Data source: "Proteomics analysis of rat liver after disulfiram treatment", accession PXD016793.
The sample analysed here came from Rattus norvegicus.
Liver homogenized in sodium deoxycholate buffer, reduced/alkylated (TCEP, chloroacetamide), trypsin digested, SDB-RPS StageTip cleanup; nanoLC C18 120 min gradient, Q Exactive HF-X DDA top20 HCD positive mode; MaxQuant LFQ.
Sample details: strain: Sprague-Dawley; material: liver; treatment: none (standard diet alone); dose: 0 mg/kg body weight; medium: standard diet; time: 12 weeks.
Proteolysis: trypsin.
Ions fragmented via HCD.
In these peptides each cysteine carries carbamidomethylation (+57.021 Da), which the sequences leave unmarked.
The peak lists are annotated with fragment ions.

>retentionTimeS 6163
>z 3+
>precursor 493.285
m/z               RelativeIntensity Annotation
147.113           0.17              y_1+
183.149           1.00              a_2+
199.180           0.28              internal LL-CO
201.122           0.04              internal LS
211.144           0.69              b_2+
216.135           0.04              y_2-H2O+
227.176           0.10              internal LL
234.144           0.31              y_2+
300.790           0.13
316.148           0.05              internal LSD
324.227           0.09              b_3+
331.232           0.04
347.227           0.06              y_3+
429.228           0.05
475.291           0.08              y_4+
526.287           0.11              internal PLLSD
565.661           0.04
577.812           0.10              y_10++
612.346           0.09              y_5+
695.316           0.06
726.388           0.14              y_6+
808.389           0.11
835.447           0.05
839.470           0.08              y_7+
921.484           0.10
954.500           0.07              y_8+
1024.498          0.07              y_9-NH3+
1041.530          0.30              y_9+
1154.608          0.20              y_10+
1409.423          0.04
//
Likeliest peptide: IPLLSDLNHQISK (99%)
Modified residues: none; Matched intensity: 87%; Bonds covered: 11 of 12; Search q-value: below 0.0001; Source protein: Peroxiredoxin-4 (Prdx4, Q9Z0V5); Measured neutral mass: 1476.833 Da; Stretches of unproven order: I1-P2